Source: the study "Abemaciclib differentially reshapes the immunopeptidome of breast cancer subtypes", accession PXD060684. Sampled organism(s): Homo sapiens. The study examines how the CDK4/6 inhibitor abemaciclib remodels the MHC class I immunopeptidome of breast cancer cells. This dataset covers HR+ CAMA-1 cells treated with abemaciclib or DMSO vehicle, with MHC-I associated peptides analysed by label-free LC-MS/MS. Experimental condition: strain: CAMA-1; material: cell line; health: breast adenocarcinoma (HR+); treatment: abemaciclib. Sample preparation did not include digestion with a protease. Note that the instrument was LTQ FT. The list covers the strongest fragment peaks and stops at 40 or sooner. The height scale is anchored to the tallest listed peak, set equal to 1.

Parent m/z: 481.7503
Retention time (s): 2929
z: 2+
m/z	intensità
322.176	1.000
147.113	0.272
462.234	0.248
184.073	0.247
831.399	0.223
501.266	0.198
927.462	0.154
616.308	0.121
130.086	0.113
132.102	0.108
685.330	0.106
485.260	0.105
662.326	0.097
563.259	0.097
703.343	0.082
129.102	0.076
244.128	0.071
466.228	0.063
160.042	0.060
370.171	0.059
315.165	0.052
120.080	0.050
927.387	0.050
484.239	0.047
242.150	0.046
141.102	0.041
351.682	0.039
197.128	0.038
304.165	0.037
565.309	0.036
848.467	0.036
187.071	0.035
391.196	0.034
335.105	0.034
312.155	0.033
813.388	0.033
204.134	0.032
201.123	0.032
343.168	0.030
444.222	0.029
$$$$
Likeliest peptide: KDFAPGSQL
Chance of being right: 99%
Modifications: none | Formula: C43H67N11O14 | Error: -0.9 ppm | Backbone bonds with an ion: 6 of 8 | Residues the ladder does not order: K1-D2, P5-G6
Peaks accounted for: 120.08 is imm F, 132.10 is y1, 242.15 is y2-H2O, 244.13 is b2, 343.17 is b7-H2O++, 370.17 is internal-PGSQ, 391.20 is b3, 444.22 is b4-H2O, 462.23 is b4, 484.24 is y5-NH3, 501.27 is y5, 616.31 is b6, 685.33 is b7-H2O, 703.34 is b7, 813.39 is b8-H2O, 831.40 is b8